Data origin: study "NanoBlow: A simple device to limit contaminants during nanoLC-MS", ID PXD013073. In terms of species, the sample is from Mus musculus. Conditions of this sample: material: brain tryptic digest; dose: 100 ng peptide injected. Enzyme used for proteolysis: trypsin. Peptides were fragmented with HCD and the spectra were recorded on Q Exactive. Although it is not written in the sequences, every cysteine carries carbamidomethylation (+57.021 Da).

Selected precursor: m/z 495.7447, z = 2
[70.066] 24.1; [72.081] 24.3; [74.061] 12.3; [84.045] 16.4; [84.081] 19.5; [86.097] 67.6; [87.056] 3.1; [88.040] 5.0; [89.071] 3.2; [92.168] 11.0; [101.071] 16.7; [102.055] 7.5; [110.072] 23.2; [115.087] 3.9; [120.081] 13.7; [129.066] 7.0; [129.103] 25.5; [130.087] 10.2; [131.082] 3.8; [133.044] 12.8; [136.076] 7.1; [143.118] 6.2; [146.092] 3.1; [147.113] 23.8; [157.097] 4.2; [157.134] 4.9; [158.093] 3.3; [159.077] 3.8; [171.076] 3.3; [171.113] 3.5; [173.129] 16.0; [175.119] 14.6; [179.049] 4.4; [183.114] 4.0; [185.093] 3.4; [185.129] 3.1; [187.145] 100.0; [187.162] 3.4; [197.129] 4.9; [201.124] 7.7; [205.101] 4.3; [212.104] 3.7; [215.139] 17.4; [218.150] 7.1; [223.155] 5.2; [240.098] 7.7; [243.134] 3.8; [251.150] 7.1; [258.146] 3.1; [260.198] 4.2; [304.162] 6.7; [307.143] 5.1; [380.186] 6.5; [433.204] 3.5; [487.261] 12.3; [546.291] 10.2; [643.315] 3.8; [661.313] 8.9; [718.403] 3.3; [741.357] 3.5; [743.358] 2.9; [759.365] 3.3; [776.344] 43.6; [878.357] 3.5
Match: TIDDLEER [0.65]; alternatively TLDDLEER [0.30]
The sequence fits with Ile and with Leu.
Measured neutral mass: 989.475 Da
Explained peaks for the leading candidate: {"a1+": 74.06, "Imm-E-H2O": 84.05, "Imm-L/I": 86.10, "Imm-D": 88.04, "Imm-E": 102.06, "y1-NH3+": 158.09, "y1+": 175.12, "a2+": 187.15, "b2-H2O+": 197.13, "b2+": 215.14, "int(LE)": 243.13, "y2+": 304.16, "y3+": 433.20, "y4+": 546.29, "y5+": 661.31, "y6+": 776.34}